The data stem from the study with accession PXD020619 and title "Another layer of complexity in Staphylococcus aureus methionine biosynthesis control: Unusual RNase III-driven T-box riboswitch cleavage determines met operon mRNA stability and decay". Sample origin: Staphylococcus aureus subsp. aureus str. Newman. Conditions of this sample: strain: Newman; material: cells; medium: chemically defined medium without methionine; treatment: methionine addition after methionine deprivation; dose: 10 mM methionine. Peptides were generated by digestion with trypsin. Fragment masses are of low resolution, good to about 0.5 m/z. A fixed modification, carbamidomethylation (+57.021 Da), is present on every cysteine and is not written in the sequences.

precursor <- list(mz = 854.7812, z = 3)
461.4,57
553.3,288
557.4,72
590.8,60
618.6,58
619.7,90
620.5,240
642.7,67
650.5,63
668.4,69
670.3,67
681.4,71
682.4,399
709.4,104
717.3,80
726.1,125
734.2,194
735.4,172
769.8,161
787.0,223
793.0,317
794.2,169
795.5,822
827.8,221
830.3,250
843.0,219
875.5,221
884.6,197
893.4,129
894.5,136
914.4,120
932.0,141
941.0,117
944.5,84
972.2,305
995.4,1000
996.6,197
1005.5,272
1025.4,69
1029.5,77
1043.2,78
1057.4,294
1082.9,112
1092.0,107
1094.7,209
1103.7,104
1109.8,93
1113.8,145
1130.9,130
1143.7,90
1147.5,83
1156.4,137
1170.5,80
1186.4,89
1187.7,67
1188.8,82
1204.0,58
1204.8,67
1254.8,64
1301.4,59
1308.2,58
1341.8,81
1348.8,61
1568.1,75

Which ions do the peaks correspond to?
* 553.3 = y5
* 682.4 = y6 +E
* 795.5 = y7 +L
* 894.5 = y8 +V
* 995.4 = y9 +T
* 1094.7 = y10 +V
* 1254.8 = y11 +C
* 1341.8 = y12 +S
* 914.4 = y17 2+
* 972.2 = y18 2+ +D
* 1057.4 = y20 2+ +GI
* 1113.8 = y21 2+ +I
* 1170.5 = y22 2+ +I
* 620.5 = b6
* 884.6 = b17 2+
* 941.0 = b18 2+ +L
* 1005.5 = b19 2+ +E
* 1092.0 = b21 2+ +GD
* 1156.4 = b22 2+ +E
* 726.1 = b14-H2O 2+
* 875.5 = b17-H2O 2+
* 932.0 = b18-H2O 2+
* 996.6 = y9 M+1

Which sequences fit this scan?
SK(+8.01)IIGIDLGTTNSCVTVLEGDEPK(+8.01)
How sure: high, 99%
Also possible: -

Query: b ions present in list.
b6, b17, b18, b19, b21 and b22.

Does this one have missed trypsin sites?
None.